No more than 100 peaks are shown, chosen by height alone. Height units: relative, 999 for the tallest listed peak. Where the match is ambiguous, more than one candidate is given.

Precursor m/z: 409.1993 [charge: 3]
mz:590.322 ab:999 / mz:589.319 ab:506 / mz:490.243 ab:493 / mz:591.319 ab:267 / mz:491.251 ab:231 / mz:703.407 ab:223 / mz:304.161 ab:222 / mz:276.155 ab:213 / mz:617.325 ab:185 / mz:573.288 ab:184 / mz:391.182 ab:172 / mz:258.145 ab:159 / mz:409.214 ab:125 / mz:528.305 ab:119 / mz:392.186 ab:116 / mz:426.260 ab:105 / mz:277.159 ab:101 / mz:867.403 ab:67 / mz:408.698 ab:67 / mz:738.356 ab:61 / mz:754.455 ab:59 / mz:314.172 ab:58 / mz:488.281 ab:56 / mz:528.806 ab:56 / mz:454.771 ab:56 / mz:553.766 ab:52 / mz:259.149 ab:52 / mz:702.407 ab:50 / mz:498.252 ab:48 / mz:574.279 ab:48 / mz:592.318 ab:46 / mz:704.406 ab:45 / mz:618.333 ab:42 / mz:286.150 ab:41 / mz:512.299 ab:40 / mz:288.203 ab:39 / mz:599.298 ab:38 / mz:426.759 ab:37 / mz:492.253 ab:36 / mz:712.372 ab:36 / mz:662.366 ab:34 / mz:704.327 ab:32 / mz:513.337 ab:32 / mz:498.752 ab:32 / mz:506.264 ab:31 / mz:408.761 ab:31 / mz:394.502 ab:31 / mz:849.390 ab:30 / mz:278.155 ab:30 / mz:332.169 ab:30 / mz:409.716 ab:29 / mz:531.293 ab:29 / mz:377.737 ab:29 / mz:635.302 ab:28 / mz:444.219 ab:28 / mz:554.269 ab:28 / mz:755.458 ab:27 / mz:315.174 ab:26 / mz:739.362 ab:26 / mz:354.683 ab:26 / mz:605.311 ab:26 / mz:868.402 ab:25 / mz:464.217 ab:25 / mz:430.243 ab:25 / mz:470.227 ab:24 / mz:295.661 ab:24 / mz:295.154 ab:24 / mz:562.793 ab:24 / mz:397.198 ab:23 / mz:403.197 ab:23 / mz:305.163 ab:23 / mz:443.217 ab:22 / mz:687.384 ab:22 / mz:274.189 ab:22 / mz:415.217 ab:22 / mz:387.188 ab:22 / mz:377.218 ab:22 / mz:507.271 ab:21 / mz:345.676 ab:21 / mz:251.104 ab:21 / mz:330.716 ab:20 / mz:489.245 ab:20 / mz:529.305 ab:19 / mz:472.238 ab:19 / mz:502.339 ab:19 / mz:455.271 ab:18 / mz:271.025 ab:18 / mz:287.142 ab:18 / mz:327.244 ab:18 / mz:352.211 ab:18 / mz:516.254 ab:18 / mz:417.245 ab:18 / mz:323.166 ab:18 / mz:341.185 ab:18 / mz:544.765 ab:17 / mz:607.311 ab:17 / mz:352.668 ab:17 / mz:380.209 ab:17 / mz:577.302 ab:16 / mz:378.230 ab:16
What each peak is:
y2 +ER	304.161
y3 +W	490.243
y5 +FT	738.356
y6 +E	867.403
y7++ +K	498.252
b5	635.302
y2-H2O	286.150
y3-H2O	472.238
y4-H2O++	287.142
y6-H2O	849.390
y7-H2O++	489.245
y8-H2O++	553.766
b3-H2O	341.185
b4-H2O	470.227
a5	607.311
precursor-H2O+++	403.197
internal EKE	387.188
internal KEFT	506.264
y2 M+1	305.163
y7++ M+1	498.752
internal KEFT M+1	507.271
y8-H2O++ M+1	554.269
y5 M+1	739.362
y6 M+1	868.402
Best candidate: TEKEFTWER
Posterior probability: 99%
Alternatives: none close
Mods: none; Chemical formula: C55H80N14O18; Precursor mass error: -1.2 ppm; Explained intensity: 20%; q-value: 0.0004; Organism: Myxococcus xanthus

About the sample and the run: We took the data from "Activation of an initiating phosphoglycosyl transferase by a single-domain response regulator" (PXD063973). This sample is of Myxococcus xanthus DK 1622 origin. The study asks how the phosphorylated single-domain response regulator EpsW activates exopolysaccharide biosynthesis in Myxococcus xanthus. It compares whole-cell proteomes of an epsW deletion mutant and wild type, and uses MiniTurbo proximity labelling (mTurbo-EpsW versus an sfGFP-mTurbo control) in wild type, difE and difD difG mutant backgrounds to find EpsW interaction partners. Conditions of this sample: strain: DK1622 background; material: cells. Enzyme: trypsin. Spectra from Orbitrap Exploris 480, fragmentation method HCD.